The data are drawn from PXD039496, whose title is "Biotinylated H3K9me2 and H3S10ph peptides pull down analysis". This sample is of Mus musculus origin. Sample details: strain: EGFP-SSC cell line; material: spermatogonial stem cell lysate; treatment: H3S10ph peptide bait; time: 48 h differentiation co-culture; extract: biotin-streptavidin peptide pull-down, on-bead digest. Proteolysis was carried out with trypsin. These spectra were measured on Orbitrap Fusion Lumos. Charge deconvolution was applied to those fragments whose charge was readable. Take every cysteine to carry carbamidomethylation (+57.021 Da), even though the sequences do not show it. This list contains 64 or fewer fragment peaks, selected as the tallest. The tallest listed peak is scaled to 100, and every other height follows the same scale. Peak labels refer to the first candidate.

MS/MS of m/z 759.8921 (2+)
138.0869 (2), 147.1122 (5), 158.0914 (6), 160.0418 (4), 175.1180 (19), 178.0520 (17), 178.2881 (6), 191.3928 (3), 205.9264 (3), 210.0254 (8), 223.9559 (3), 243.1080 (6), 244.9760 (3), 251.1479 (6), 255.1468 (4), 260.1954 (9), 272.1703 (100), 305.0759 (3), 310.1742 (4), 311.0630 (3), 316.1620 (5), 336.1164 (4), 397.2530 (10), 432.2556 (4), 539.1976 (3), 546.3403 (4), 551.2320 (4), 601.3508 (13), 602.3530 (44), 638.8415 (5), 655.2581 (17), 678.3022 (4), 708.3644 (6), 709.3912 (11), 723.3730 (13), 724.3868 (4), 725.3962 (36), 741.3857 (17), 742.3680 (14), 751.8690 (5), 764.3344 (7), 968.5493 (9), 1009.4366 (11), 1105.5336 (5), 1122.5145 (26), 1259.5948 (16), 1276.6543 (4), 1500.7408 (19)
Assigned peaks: y1 +K (147.1122) | y2 +L (260.1954) | y3 +H (397.2530) | y9 (968.5493) | y12 +GNH (1276.6543) | y12(2+) (638.8415) | b2 +NQ (243.1080) | b5 +GNH (551.2320) | b7 +NV (764.3344) | b10 +SSA (1009.4366) | b11 +I (1122.5145) | b12 +H (1259.5948)
Best candidate: NQGNHNVSSAIHLK
Estimated confidence: 0.99
PTMs: none
Error: -0.2 ppm
Cleavages seen: 7 of 13
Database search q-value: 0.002